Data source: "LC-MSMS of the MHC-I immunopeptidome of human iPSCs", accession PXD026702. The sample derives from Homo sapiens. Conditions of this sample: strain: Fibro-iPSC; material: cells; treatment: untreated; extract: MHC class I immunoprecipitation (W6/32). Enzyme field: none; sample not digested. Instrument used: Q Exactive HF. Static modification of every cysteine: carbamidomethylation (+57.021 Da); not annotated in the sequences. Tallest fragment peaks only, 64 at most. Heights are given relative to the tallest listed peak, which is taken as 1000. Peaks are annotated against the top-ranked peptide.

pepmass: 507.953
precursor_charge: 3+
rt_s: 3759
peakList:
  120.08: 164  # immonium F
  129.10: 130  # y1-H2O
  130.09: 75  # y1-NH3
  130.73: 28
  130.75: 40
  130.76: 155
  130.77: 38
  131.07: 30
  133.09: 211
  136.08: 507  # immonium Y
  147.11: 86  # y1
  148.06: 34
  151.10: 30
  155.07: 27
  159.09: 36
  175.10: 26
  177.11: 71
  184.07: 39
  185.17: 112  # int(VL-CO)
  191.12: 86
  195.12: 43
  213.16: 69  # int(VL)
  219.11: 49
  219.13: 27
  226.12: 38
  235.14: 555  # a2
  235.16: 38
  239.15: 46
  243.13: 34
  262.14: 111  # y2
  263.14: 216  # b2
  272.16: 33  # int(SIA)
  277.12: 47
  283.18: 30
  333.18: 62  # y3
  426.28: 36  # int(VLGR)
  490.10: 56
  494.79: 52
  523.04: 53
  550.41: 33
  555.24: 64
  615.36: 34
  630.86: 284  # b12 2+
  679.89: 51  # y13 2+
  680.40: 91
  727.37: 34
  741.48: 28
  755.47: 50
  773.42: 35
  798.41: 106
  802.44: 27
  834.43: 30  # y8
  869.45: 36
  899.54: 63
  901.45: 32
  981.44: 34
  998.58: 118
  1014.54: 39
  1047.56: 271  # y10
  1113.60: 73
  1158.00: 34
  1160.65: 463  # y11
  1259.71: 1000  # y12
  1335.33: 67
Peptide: YVVLGRPGFSIADK
ID confidence: 0.99
Mods: none; Bond coverage: 8 of 13; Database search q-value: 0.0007; From protein: Large ribosomal subunit protein uL5 (RPL11, P62913); Position in protein: 131-144; Protein's organism: Homo sapiens; Neutral mass: 1520.837 Da; Order not fixed by the main ion series: G5-R6, P7-I11